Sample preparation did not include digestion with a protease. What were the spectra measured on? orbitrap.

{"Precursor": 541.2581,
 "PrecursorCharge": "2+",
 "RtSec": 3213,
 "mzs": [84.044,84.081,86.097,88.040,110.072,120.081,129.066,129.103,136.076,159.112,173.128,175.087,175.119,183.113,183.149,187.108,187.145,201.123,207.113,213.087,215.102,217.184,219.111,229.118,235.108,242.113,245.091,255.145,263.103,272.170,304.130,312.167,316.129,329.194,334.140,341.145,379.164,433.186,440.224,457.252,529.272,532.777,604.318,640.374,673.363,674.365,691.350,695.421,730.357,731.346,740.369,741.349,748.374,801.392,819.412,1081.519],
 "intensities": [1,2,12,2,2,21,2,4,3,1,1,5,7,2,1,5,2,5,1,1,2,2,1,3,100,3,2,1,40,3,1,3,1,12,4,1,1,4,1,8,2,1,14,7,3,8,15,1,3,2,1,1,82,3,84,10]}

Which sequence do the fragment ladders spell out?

Neutral mass 1080.502 Da (precursor m/z 541.2581, 2+).

In the y series, reading runs from the C-terminus and begins at water plus a proton (19.018):
y1 175.119: +156.101 = R
y2 272.170: +97.051 = P
y3 329.194: +57.024 = G
y4 457.252: +128.058 = Q
y5 604.318: +147.066 = F
y6 691.350: +87.032 = S
y7 748.374: +57.024 = G
y8 819.412: +71.038 = A
Difference between MH+ and the last y ion: 262.10 = maybe D + F, or M + M; order not shown

b ladder as read from the N-terminus, with a proton (1.007) as the base:
b2 263.103: +262.096 = maybe D + F, or M + M; order not shown
b3 334.140: +71.037 = A

That gives {262.096}AGSFQGPR; these steps do not settle the rest.

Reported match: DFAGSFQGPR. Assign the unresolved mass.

DF accounts for the 262.096 gap (calc. 262.095).
Peptide mass: 1080.499 Da (calculated).

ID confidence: 99%
Assigned peaks:
84.044: immonium Q-NH3
88.040: a1
120.081: immonium F
129.066: int(AG)
175.119: y1
219.111: int(FA)
235.108: a2
245.091: b2-H2O
255.145: y2-NH3
263.103: b2
272.170: y2
312.167: y3-NH3
316.129: b3-H2O
329.194: y3
334.140: b3
440.224: y4-NH3
457.252: y4
604.318: y5
691.350: y6
730.357: y7-H2O
731.346: y7-NH3
748.374: y7
819.412: y8